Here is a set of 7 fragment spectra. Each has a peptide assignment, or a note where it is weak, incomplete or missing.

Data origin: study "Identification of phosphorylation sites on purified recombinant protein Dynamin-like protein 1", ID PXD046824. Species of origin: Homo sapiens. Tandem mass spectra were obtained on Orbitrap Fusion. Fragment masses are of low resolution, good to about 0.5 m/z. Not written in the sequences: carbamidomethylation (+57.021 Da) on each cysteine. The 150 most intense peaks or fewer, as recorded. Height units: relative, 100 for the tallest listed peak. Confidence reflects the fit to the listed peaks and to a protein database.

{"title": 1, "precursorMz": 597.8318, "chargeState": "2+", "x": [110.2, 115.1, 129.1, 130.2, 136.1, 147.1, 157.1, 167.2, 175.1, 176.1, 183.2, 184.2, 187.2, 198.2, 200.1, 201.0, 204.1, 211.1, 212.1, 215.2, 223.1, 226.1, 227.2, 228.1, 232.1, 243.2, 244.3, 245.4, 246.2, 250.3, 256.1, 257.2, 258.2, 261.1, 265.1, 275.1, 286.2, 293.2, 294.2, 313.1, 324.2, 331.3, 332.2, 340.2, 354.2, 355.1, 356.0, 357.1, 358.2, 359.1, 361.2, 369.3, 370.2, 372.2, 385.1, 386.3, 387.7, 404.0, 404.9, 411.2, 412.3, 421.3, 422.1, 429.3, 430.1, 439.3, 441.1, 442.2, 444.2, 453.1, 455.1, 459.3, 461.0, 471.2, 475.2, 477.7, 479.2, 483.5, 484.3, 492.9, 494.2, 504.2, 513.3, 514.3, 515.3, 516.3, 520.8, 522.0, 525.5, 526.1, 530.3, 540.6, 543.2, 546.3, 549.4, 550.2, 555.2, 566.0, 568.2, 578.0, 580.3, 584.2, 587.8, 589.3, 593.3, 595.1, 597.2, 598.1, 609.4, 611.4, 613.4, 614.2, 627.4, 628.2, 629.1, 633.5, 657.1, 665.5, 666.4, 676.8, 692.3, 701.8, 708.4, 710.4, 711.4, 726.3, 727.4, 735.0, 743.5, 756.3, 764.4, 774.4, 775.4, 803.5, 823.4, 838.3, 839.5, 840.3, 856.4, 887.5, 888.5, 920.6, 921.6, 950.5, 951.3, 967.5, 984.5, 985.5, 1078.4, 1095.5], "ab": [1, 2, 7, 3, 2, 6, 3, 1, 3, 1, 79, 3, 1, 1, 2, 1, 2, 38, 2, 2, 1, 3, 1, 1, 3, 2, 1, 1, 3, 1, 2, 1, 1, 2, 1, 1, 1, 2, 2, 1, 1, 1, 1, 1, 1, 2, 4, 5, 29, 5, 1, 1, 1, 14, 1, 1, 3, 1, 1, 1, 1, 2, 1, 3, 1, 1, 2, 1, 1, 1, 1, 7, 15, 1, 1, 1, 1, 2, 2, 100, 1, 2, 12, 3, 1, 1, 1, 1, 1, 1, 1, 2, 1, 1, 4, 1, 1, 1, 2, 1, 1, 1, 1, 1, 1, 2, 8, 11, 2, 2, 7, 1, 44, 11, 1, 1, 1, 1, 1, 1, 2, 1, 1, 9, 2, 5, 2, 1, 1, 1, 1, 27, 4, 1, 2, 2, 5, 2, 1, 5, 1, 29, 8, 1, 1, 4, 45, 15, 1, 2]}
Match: no confident match

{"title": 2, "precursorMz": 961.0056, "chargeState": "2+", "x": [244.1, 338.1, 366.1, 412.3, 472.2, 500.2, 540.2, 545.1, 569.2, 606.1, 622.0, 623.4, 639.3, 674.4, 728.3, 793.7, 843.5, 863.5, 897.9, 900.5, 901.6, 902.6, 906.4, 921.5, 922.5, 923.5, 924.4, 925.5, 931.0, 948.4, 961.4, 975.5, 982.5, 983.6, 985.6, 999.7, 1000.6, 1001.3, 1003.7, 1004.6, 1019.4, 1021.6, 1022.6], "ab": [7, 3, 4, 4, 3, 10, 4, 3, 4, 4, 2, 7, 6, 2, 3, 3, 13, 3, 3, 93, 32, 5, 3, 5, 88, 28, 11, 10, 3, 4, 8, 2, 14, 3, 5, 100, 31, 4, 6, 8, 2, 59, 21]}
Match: none found

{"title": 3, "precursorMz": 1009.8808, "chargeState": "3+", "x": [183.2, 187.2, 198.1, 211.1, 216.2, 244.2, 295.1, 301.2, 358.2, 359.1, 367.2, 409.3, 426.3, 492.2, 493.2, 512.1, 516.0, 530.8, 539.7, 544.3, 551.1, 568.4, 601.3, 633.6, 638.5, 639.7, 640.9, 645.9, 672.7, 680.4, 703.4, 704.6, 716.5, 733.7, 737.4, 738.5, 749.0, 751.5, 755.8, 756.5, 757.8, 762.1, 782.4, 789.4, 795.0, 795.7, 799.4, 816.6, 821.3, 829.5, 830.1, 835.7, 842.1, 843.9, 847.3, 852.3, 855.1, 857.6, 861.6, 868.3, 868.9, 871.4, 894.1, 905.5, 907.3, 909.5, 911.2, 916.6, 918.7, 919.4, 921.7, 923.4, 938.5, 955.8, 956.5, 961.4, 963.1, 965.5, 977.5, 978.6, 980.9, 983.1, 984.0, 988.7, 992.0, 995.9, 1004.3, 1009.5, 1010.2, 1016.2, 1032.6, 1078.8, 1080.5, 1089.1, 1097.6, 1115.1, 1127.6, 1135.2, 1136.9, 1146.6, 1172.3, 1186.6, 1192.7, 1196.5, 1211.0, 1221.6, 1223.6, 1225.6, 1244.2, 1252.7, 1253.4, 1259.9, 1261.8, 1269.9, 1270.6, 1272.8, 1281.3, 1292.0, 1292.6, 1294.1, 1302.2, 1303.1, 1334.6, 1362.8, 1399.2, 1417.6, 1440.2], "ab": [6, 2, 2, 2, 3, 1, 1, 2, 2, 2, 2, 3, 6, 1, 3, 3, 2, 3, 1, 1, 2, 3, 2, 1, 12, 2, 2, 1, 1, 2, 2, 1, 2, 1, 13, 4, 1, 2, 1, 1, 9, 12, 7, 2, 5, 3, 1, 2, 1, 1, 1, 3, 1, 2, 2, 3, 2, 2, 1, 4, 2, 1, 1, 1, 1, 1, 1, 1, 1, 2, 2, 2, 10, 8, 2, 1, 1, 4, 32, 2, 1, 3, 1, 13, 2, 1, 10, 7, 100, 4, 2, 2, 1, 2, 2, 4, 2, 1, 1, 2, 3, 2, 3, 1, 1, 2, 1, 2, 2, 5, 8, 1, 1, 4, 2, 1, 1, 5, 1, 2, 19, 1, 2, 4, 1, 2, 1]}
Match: SKPIPIM[Oxidation]PAS[Phospho]PQKGHAVNLLDVPVPVAR, secure, 98%
Modified residues: oxidation on M7 and phosphorylation on S10
Monoisotopic mass: 3026.6140 Da
Backbone bonds with an ion: 10 of 27
Species: Homo sapiens
Marked peaks: 977.5 precursor-H3PO4 3+, 737.4 y7, 638.5 y6, 938.5 y26 3+, 1253.4 y23 2+, 955.8 y18 2+, 426.3 b4, 1252.7 y24-H3PO4 2+, 965.5 y9, 1362.8 y13, 738.5 y7 isotope, 868.3 y24 3+, 216.2 b2, 1192.7 y11, 409.3 b4-NH3, 983.1 b19-H3PO4 2+, 852.3 y8, 198.1 b2-H2O, 295.1 b3-H2O

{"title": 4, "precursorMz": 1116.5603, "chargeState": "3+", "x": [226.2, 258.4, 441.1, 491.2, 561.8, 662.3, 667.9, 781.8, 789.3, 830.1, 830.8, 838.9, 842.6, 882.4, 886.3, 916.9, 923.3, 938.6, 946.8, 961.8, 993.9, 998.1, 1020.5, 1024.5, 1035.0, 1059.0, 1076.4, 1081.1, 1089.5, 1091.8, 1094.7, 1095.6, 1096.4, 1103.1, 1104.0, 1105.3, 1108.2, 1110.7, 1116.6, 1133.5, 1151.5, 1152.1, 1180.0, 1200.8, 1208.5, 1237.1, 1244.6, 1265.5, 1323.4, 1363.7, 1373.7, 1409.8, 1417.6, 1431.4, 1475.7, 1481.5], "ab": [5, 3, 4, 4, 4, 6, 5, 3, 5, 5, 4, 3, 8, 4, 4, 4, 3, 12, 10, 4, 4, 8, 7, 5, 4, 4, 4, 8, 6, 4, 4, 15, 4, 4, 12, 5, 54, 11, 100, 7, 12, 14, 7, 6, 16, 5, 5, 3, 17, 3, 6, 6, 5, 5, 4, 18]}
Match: no confident match

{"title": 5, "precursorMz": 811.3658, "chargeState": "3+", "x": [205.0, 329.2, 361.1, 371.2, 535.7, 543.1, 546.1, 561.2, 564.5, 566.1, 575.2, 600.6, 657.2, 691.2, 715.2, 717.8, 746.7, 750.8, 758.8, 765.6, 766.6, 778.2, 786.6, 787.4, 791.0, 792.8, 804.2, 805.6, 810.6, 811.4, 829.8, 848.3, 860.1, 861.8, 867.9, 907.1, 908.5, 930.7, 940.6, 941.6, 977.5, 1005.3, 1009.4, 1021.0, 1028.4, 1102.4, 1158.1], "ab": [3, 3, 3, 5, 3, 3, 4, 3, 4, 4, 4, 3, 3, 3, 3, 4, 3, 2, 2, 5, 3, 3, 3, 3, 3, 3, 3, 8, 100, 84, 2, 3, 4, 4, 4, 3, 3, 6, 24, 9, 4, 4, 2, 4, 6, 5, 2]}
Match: unidentified

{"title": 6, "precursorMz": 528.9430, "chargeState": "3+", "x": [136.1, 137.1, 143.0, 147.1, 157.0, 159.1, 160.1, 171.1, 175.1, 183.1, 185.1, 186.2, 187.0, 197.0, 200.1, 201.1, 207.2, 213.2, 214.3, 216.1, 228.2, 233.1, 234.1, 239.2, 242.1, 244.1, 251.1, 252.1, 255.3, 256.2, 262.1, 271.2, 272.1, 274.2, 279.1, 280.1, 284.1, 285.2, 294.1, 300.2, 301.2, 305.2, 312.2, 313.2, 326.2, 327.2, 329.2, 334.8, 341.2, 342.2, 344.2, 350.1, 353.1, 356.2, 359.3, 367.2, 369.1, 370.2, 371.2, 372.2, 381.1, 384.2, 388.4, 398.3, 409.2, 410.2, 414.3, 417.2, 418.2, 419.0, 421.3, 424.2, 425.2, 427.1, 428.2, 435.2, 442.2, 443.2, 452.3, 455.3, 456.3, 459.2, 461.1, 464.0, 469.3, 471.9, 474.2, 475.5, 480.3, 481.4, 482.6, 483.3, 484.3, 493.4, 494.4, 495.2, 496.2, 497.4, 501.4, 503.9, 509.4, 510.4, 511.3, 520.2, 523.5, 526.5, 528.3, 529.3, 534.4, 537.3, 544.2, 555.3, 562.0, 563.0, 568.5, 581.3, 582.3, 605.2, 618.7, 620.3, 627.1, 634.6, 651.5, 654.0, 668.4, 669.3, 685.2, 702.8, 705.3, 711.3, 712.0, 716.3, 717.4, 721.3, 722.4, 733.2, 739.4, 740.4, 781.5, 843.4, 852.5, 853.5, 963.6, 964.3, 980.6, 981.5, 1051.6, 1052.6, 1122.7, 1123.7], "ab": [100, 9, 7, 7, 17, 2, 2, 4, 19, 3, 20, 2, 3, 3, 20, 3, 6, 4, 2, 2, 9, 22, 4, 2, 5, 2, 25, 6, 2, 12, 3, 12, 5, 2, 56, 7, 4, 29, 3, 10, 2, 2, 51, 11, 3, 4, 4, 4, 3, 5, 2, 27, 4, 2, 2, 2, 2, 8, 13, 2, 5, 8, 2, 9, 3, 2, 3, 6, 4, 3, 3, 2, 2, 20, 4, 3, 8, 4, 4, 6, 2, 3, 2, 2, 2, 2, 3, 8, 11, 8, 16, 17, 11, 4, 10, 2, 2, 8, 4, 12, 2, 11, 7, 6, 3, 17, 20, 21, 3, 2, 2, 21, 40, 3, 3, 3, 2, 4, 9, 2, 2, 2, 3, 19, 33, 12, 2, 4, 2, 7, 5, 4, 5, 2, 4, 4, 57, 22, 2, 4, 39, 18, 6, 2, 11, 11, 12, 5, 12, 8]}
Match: [Acetyl]-M[Oxidation]NRCLLLNLSHR, secure, 99%
Modified residues: acetylation on the N-terminus and oxidation on M1
Monoisotopic mass: 1583.8025 Da
Backbone bonds with an ion: 7 of 11
Marked peaks: 739.4 y6, 312.2 y2, 852.5 y7, 285.2 y7 3+, 740.4 y6 isotope, 200.1 y3 2+, 427.1 y7 2+, 175.1 y1, 853.5 y7 isotope, 483.3 y8 2+, 480.3 b7 2+, 442.2 b3-H2O

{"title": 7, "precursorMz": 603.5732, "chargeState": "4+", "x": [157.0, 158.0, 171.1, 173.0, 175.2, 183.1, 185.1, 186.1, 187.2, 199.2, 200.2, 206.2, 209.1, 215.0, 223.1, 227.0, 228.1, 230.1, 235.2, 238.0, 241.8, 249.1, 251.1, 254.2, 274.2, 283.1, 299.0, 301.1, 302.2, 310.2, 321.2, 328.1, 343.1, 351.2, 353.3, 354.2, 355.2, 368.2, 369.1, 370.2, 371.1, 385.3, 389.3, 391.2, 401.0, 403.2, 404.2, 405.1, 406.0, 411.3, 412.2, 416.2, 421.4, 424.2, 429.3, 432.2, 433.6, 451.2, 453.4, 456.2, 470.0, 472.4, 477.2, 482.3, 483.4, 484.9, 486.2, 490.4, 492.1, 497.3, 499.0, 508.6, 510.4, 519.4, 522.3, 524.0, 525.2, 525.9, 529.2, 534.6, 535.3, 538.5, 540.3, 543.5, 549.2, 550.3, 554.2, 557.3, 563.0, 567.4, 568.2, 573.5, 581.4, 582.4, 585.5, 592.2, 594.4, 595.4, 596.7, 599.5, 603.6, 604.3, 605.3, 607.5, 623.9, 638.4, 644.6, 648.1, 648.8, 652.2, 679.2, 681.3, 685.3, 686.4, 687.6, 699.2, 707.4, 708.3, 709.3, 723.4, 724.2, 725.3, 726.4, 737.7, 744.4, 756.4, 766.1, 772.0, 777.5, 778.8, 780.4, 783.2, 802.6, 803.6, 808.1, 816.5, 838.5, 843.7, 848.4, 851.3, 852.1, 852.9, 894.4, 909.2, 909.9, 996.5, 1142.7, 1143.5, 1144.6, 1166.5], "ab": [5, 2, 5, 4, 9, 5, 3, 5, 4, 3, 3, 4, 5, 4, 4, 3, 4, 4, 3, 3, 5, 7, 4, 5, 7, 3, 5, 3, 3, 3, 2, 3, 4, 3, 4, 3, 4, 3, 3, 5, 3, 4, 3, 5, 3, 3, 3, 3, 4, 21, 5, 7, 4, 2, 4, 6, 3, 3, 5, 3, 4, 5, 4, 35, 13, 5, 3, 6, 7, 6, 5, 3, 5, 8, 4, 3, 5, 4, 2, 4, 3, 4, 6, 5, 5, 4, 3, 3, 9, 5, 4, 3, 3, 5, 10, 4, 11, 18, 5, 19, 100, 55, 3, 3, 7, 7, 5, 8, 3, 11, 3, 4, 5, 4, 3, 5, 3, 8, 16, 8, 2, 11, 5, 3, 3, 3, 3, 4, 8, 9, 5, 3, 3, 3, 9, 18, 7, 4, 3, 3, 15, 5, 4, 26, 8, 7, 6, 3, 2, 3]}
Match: SGHTRIFRLEAM[Oxidation]GSSGLLVAHR, secure, 98%
Modified residues: oxidation on M12
Monoisotopic mass: 2410.2652 Da
Backbone bonds with an ion: 6 of 21
Marked peaks: 482.3 y4, 909.2 b17 2+, 595.4 y5, 852.1 b16 2+ or y8, 483.4 y4 isotope, 652.2 b6, 175.2 y1, 996.5 y10, 780.4 b14 2+